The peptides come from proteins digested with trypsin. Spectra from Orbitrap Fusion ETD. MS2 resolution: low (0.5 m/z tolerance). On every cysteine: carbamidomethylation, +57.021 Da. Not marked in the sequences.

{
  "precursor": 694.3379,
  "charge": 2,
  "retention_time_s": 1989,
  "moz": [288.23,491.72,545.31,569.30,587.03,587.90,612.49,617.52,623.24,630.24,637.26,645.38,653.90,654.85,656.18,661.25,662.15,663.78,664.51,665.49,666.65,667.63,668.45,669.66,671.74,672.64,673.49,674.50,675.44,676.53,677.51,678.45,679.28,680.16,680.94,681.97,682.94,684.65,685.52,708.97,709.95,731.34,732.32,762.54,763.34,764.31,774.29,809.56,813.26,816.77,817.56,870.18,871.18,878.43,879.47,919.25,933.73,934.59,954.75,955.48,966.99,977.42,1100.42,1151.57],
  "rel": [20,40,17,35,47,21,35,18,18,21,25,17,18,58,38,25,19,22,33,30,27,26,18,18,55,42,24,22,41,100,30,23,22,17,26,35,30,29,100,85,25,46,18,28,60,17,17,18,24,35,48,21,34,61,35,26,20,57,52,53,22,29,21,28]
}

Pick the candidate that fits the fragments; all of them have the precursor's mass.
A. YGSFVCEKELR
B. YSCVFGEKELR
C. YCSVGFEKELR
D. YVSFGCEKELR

Candidate B. Compare the matched b and y ions: 6 for A, 9 for B, 7 for C and 5 for D.

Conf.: 99%
Fragment annotation: 288.23 (y2) | 545.31 (y4) | 569.30 (y9++) | 685.52 (parent-H2O++) | 731.34 (y6) | 732.32 (y6 iso1) | 878.43 (y7) | 879.47 (y7 iso1) | 977.42 (y8) | 1100.42 (b9)